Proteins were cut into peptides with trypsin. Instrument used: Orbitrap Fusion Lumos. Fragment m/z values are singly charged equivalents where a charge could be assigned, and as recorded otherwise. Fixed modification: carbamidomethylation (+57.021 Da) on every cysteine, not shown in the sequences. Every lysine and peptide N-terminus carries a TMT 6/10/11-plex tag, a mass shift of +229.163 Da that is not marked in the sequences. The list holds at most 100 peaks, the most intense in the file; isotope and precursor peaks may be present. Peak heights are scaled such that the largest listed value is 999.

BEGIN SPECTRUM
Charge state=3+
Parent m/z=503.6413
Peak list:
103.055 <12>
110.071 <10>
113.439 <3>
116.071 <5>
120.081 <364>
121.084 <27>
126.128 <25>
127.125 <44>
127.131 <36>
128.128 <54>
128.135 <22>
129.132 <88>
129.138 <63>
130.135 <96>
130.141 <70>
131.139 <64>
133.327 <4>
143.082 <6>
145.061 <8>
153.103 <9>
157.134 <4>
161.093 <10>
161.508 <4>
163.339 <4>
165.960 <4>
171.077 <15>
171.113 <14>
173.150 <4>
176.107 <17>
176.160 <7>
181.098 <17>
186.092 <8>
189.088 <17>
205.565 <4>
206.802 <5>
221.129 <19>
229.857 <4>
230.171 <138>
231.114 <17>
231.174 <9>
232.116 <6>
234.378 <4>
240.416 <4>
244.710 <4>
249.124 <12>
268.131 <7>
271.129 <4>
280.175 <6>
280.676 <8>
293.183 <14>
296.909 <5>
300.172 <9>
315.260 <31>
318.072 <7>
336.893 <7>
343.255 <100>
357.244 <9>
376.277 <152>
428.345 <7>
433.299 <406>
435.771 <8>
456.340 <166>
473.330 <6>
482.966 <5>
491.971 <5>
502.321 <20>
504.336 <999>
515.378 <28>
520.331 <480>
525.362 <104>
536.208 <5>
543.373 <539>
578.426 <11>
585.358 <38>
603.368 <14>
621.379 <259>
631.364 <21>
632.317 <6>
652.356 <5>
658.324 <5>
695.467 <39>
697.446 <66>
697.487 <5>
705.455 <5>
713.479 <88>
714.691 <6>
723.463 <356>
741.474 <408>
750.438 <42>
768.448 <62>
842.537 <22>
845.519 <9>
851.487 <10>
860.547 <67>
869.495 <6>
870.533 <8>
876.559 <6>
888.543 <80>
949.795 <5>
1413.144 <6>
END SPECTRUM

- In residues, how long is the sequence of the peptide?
  It has 10 residues.

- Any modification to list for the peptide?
  None.

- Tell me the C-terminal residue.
  Lysine (K)

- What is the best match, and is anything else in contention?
  LLSPTFTSGK (0.99)

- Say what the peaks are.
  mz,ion
120.08,imm(F)
121.08,imm(F) M+1
126.13,reporter ion
127.13,reporter ion
127.13,reporter ion
128.13,reporter ion
128.14,reporter ion
129.13,reporter ion
129.14,reporter ion
130.14,reporter ion
130.14,reporter ion
131.14,reporter ion
145.06,SG internal
161.09,TS-28 internal
171.08,TS-18 internal
189.09,TS internal
221.13,TF-28 internal
230.17,tag ion
231.11,TF-18 internal
231.17,tag ion M+1
232.12,TF-18 internal M+1
249.12,TF internal
315.26,a1
343.26,b1
376.28,y1
428.35,a2
433.30,y2
456.34,b2
502.32,y3-18
515.38,a3
520.33,y3
525.36,b3-18
543.37,b3
603.37,y4-18
621.38,y4
713.48,a5
723.46,b5-18
741.47,b5
750.44,y5-18
768.45,y5
851.49,y6-18
860.55,a6
869.50,y6
870.53,b6-18
888.54,b6

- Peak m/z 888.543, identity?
  At m/z 888.543: b6, corresponding to the first 6 residues (LLSPTF), charge 1+.